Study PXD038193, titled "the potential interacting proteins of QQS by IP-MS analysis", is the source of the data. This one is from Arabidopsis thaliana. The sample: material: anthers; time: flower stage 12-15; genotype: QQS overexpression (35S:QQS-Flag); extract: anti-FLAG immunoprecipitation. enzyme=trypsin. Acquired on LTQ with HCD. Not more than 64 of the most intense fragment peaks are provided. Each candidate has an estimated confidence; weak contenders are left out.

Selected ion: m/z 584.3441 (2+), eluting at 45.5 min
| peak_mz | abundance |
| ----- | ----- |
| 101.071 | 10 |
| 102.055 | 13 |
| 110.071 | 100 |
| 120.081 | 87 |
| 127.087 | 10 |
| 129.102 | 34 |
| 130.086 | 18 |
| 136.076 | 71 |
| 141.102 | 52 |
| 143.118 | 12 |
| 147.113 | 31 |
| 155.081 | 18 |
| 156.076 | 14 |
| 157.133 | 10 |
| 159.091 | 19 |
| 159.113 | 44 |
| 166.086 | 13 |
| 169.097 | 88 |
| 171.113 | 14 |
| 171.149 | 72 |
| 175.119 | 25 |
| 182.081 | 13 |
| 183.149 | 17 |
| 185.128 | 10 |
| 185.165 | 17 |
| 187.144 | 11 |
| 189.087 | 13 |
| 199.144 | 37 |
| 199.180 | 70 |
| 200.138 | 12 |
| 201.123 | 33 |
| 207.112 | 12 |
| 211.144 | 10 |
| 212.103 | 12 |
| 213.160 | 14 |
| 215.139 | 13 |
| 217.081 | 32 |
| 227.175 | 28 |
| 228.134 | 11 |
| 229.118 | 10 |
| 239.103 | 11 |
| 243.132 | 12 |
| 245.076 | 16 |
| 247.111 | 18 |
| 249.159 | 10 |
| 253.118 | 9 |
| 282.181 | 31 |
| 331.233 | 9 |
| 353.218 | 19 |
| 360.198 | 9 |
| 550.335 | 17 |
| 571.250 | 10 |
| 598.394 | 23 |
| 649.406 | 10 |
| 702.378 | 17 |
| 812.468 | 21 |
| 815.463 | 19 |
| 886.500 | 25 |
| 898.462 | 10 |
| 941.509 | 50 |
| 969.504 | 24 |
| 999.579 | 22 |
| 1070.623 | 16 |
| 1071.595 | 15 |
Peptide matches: {"PALALNAQIEK": "highly likely"}
Calculated monoisotopic mass: 1166.6659 Da
Mass error: +6.6 ppm
Cleavages seen: 6 of 10
Precursor neutral mass: 1166.674 Da
Specificity: one end was not made by the enzyme
Peaks accounted for:
101.071	immonium Q
102.055	immonium E
129.102	y1-H2O
130.086	y1-NH3
141.102	a2
147.113	y1
169.097	b2
282.181	b3
353.218	b4
702.378	y6
815.463	y7
886.500	y8
999.579	y9
1070.623	y10